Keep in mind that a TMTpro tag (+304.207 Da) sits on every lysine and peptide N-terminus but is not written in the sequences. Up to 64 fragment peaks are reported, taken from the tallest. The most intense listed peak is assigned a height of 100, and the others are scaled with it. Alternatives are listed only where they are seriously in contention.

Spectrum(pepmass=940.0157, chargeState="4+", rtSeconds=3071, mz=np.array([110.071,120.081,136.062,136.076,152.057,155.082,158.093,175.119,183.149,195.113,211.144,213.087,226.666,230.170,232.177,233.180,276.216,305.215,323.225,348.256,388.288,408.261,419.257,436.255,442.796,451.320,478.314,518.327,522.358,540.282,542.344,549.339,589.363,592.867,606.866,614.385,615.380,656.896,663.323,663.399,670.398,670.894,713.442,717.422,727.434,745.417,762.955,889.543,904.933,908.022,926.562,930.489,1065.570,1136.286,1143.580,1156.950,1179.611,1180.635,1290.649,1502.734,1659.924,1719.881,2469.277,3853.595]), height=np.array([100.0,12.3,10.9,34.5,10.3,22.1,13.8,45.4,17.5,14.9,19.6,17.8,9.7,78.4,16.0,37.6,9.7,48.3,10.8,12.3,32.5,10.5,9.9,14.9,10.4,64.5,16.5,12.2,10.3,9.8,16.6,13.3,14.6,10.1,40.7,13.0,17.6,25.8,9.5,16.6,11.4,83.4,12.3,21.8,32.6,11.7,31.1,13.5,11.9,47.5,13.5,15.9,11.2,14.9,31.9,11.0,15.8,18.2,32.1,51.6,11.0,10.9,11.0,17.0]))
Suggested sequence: KFAQEQIAPLVSTMDENSKM[Oxidation]EK [0.85] / KFAQEQIAPLVSTM[Oxidation]DENSKMEK [0.05]
Same sequence; the site is what is uncertain.
Chemical formula: C140[13C]28H278N32[15N]8O50S2; Calculated mass: 3756.0584 Da; Precursor mass error: -6.6 ppm; Bonds covered: 9 of 21; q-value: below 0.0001; From protein: Short/branched chain specific acyl-CoA dehydrogenase, mitochondrial (ACADSB, P45954); Location: 70-91; Neutral mass: 3756.034 Da; Stretches of unproven order: K1-F2, P9-D15, E16-E21
Labelled peaks under the best match: 120.081 = imm(F); 305.215 = tag ion; 442.796 = b2(2+); 451.320 = y1; 478.314 = b3(2+); 542.344 = b4(2+); 606.866 = b5(2+); 663.399 = y3-64; 670.894 = b6(2+); 727.434 = b7(2+); 745.417 = y7(2+); 762.955 = b8(2+)

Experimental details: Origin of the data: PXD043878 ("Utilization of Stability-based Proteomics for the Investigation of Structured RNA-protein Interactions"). Sampled organism(s): Homo sapiens. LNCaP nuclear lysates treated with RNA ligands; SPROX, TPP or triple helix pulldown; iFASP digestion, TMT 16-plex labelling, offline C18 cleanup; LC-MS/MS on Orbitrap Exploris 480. Experimental condition: strain: LNCaP; material: nuclear lysate. The enzyme used for digestion was trypsin. MS instrument: Orbitrap Exploris 480 | fragmentation: HCD.